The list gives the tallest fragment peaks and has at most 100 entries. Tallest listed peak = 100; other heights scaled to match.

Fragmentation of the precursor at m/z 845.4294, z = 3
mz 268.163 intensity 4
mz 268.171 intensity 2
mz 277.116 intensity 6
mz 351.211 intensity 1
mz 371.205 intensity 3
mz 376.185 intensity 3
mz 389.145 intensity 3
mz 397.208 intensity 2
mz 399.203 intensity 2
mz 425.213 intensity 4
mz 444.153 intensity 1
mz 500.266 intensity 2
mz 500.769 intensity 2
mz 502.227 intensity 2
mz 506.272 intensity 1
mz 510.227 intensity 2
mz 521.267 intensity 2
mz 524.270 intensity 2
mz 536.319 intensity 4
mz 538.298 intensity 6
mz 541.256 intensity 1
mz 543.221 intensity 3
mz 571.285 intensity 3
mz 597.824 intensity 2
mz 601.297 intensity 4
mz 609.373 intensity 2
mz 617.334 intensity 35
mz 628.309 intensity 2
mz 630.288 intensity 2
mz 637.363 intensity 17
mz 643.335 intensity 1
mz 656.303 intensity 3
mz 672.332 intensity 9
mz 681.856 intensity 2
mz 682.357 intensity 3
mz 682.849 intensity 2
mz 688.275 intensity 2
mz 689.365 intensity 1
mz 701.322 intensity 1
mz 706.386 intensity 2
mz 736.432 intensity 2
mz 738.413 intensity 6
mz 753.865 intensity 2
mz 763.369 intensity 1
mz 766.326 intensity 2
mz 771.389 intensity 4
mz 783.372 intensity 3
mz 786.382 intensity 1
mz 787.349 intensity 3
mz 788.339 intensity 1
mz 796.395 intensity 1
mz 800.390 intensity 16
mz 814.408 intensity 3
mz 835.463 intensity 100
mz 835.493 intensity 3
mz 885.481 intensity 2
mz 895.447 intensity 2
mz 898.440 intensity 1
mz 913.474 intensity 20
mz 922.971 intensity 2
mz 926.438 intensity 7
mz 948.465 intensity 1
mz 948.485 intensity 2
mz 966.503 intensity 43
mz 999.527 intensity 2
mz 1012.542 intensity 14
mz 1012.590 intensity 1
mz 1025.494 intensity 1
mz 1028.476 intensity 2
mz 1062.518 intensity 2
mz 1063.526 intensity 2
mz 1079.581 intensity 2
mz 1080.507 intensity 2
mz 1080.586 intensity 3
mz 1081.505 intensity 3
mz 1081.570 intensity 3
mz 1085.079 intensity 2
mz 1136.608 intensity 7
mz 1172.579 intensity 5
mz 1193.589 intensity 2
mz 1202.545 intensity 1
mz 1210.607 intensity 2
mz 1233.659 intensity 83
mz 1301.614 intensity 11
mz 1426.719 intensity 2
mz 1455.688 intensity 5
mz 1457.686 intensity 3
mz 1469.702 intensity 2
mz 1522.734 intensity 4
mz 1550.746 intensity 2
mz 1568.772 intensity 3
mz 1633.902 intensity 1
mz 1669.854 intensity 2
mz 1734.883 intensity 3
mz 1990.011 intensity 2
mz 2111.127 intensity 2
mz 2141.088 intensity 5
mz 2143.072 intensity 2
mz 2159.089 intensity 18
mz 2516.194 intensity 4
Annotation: y4 at 536.32; y5 at 637.36; y6 at 738.41; y7 at 835.46; y8 at 966.50; y9 at 1079.58; y10 at 1136.61; y11 at 1233.66; y11^2+ at 617.33; y12^2+ at 681.86; y13 at 1522.73; y15 at 1734.88; y19 at 2159.09; b2 at 277.12; b3 at 376.19; b5 at 601.30; b6 at 672.33; b7 at 800.39; b8 at 913.47; b9 at 1012.54; b10 at 1172.58; b11 at 1301.61; b13 at 1455.69; b14 at 1568.77; y8-H2O at 948.49; y16-H2O^2+ at 922.97; y19-H2O at 2141.09; a8 at 885.48; PGI internal at 268.16; VC[+57.0215]E internal at 389.15; EPGI internal at 397.21; PGIM internal at 399.20; PQAQ internal at 425.21; C[+57.0215]EPG internal at 444.15; IVC[+57.0215]E internal at 502.23; PQAQI internal at 538.30; y12^2+ iso1 at 682.36
ID: FEVPQAQIVC[+57.0215]EPGIMPTTFITR
Reliability: firm, 99%
Modifications: carbamidomethylation on C10 | Chemical formula: C114H180N28O33S2 | Theoretical neutral mass: 2533.2709 Da | Matched intensity: 78% | Bond coverage: 16 of 21 | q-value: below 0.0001 | Order not fixed by the main ion series: F1-E2, P4-Q5, F19-R22

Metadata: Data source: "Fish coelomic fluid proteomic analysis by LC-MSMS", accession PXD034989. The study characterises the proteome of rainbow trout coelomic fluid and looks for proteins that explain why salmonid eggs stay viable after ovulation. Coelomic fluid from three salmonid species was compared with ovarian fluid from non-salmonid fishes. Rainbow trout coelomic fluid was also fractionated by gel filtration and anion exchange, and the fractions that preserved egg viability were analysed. Digestion was done with trypsin. The experiment used timsTOF Pro as its mass spectrometer.